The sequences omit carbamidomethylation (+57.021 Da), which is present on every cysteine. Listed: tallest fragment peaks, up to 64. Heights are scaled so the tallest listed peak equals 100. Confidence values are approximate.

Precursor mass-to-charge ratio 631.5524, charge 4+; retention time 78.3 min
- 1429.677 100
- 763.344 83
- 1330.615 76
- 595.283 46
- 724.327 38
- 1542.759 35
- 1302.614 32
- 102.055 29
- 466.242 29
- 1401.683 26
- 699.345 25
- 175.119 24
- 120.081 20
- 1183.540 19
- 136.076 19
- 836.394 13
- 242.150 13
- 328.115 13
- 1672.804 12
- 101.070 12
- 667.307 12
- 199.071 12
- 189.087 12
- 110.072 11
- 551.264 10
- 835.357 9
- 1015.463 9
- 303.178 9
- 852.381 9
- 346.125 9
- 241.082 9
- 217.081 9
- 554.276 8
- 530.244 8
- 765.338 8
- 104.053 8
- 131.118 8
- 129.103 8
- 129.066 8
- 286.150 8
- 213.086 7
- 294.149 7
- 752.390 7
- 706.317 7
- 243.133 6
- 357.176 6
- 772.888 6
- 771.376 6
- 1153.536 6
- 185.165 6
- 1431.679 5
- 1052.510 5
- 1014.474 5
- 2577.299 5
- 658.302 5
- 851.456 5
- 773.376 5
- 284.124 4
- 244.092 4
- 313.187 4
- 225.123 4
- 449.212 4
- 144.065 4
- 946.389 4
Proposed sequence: LQQFFNHHMFVLEQEEYQR
Confidence in the match: secure, 99%
Alternatives: n/a
Modified residues: none | Calculated monoisotopic mass: 2522.1801 Da | Intensity explained: 63% | Source protein: Isoform 9c of Myosin heavy chain, muscle (Mhc, P05661-9) | Organism: Drosophila melanogaster
Fragment assignments: 101.070 immonium Q | 102.055 immonium E | 104.053 immonium M | 110.072 immonium H | 120.081 immonium F | 136.076 immonium Y | 175.119 y1 | 225.123 b2-17 | 242.150 b2 | 243.133 int LE | 286.150 y2-17 | 303.178 y2 | 449.212 y3-17 | 466.242 y3 | 595.283 y4 | 706.317 y5-18 | 724.327 y5 | 835.357 y6-17 | 836.394 b13(2+) | 852.381 y6 | 1052.510 b8 | 1183.540 b9 | 1302.614 a10 | 1330.615 b10 | 1401.683 a11 | 1429.677 b11 | 1542.759 b12
Likely co-fragmented peptide: DTELAQINELPDAWM[Oxidation]K (3+), giving 217.081 b2 | 294.149 y2 | 346.125 b3 | 530.244 b5 | 551.264 y4 | 658.302 b6 | 763.344 y6 | 1014.474 b9

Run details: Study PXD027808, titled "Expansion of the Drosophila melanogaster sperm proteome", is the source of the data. Sample source (organism): Drosophila melanogaster. Sample conditions: strain: w1118; material: sperm from seminal vesicles; time: 7 days old; medium: cornmeal medium. enzyme=trypsin. Instrument used: Q Exactive.